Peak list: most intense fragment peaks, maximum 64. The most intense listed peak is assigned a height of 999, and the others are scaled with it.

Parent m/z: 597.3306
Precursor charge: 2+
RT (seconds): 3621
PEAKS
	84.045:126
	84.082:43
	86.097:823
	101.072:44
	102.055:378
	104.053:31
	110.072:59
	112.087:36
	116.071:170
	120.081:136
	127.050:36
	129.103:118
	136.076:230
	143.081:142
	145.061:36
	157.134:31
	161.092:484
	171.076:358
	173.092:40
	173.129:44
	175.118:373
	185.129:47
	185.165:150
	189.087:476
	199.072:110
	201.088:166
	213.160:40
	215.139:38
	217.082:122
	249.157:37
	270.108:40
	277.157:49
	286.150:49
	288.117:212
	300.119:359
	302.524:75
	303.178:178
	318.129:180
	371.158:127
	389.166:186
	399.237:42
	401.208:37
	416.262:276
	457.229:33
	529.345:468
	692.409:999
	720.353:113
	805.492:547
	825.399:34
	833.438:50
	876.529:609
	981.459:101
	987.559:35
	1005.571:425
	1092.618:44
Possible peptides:
  TSEALYLLQR (0.99)
Modified residues: none
Molecular formula: C53H88N14O17
Calculated mass: 1192.6452 Da
Error: +1.2 ppm
Share of listed intensity explained: 85%
Precursor neutral mass: 1192.647 Da
Order not shown by the fragments: T1-S2
What each peak is: [(175.12, "y(1)"), (303.18, "y(2)"), (416.26, "y(3)"), (529.35, "y(4)"), (692.41, "y(5)"), (805.49, "y(6)"), (876.53, "y(7)"), (1005.57, "y(8)"), (189.09, "b(2)"), (318.13, "b(3)"), (389.17, "b(4)"), (286.15, "y(2)-NH3"), (399.24, "y(3)-NH3"), (987.56, "y(8)-H2O"), (171.08, "b(2)-H2O"), (300.12, "b(3)-H2O"), (371.16, "b(4)-H2O"), (161.09, "a(2)"), (157.13, "int AL-CO"), (173.09, "int EA-CO"), (185.13, "int AL"), (199.07, "int SE-H2O"), (201.09, "int EA"), (217.08, "int SE"), (249.16, "int LY-CO"), (270.11, "int SEA-H2O"), (277.16, "int LY"), (288.12, "int SEA"), (84.05, "immonium E-H2O"), (86.10, "immonium L/I"), (101.07, "immonium Q"), (102.06, "immonium E"), (112.09, "immonium R-NH3"), (136.08, "immonium Y")]

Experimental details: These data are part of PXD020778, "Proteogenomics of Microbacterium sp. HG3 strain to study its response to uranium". This sample is of Microbacterium sp. origin. The sample: strain: HG3. Peptides were produced with trypsin as the protease. Acquisition was done on Q Exactive HF.